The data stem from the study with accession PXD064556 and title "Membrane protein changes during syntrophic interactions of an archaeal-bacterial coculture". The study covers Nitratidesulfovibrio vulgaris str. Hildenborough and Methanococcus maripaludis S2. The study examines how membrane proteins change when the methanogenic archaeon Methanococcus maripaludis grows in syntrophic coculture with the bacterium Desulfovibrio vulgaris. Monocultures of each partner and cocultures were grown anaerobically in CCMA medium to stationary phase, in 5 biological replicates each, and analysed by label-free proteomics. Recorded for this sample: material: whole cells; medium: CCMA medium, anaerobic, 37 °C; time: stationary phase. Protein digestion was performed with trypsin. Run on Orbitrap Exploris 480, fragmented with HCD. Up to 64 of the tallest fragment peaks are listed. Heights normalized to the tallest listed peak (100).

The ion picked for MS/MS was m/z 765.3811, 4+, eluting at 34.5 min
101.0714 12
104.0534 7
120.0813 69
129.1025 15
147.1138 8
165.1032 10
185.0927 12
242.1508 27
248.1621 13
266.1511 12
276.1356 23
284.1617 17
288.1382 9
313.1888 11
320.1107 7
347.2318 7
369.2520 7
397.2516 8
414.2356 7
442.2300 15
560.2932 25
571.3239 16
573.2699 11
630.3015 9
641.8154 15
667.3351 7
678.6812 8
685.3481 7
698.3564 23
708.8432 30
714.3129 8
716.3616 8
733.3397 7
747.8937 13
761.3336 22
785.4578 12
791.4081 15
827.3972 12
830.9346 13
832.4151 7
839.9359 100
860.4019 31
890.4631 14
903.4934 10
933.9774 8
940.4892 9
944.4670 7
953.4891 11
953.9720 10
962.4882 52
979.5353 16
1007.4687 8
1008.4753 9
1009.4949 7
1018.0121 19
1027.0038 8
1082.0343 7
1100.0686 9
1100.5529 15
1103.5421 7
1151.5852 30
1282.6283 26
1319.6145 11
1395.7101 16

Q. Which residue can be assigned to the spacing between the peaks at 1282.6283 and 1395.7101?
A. Observed difference: 113.0818. Matching residue: leucine or isoleucine (L/I). Residue mass: 113.0841.

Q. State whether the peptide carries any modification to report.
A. No.

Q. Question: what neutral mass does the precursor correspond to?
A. 3057.495 Da, found by subtracting 1.00728 from the m/z and multiplying the difference by 4.

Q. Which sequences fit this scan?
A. AGLAEMGMVFQGSTPSVIMGDGHTISHVTK
Confidence: 99%

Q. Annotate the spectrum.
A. 147.1138: y1 +K, 248.1621: y2 +T, 347.2318: y3 +V, 571.3239: y5 +SH, 785.4578: y7 +TI, 979.5353: y9 +GH, 1151.5852: y11 +GD, 1282.6283: y12 +M, 641.8154: y12^2, 1395.7101: y13 +I, 698.3564: y13^2, 747.8937: y14^2 +V, 791.4081: y15^2 +S, 839.9359: y16^2 +P, 560.2932: y16^3, 890.4631: y17^2 +T, 933.9774: y18^2 +S, 962.4882: y19^2 +G, 242.1508: b3 +AGL, 313.1888: b4 +A, 442.2300: b5 +E, 573.2699: b6 +M, 630.3015: b7 +G, 761.3336: b8 +M, 860.4019: b9 +V, 1007.4687: b10 +F, 129.1025: y1-18, 830.9346: y16-18^2, 953.4891: y19-18^2, 953.9720: y19-17^2, 1018.0121: y20-17^2, 101.0714: a2, 414.2356: a5, 733.3397: a8, 185.0927: int. PS, 266.1511: int. PSV-18, 276.1356: int. FQ, 284.1617: int. PSV, 288.1382: int. GMV, 320.1107: int. MGM, 104.0534: immonium M, 120.0813: immonium F, 1008.4753: b10 13C

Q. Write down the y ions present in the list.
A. y1, y2, y3, y5, y7, y9, y11, y12, y13, y14, y15, y16, y17, y18 and y19.